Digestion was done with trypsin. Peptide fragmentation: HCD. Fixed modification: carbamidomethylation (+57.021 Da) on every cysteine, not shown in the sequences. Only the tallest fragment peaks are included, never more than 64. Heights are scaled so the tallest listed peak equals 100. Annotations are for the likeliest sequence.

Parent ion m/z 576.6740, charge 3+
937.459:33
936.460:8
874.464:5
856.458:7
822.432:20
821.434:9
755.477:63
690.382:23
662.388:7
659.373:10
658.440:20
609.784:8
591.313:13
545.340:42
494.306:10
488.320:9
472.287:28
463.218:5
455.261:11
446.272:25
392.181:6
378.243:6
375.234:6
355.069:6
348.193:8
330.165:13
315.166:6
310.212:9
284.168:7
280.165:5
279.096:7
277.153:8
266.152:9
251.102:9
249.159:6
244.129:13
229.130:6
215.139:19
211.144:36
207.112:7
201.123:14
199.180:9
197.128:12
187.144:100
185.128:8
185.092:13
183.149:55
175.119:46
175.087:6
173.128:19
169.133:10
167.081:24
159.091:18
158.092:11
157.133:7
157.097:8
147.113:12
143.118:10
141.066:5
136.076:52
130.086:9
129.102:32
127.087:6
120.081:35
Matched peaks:
175.119	y1
446.272	y4
545.340	y5
755.477	y7
378.243	y7²⁺
244.129	b2
591.313	b5
690.382	b6
874.464	b8
158.092	y1-NH3
229.130	y2-NH3
856.458	b8-H2O
662.388	a6
310.212	internal-VPL
348.193	internal-YLA
392.181	internal-DYL
463.218	internal-DYLA
136.076	Imm-Y
First choice: KDYLAVPSVPLVSLAR, 99%
Monoisotopic mass: 1726.9982 Da
Matched intensity: 33%
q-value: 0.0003
Order not shown by the fragments: K1-D2, Y3-A5, P7-S8, P10-L11, S13-A15